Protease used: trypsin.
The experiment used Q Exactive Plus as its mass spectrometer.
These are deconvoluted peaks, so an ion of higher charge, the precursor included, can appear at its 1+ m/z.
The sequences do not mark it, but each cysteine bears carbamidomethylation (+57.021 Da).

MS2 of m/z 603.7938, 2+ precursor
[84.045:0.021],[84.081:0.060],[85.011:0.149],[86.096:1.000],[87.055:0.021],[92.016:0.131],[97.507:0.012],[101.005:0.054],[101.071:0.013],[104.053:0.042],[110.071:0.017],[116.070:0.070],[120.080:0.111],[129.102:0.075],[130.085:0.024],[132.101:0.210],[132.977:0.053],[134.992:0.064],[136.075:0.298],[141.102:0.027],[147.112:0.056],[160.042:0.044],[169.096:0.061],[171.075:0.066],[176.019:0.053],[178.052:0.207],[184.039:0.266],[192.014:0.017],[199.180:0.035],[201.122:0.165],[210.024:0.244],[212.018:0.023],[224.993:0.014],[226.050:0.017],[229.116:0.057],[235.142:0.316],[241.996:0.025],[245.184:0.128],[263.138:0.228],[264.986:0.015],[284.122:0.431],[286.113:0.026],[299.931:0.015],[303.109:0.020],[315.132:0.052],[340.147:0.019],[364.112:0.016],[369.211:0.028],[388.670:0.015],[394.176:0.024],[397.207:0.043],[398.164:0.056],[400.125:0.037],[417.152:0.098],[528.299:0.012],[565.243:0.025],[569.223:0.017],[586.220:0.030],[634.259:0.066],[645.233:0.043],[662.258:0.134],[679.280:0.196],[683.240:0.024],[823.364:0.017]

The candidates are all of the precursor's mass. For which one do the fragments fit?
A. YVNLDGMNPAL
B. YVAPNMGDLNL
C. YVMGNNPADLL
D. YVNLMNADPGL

Option: C; peptide: YVMGNNPADLL.

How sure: very high, 99%
Ion assignments:
  86.10 L/I immonium
  284.12 internal PAD
  235.14 a2
  136.08 Y immonium
  263.14 b2
  132.10 y1
  679.28 b6
  201.12 internal DL-CO
  662.26 b6-NH3
  245.18 y2
  417.15 internal MGNN
  169.10 internal PA
  229.12 internal DL
  398.16 internal NPAD
  397.21 internal PADL
  104.05 M immonium
  141.10 internal PA-CO
  286.11 internal GNN
  565.24 b5
  394.18 b3
  87.06 N immonium
  303.11 internal MGN
  528.30 y5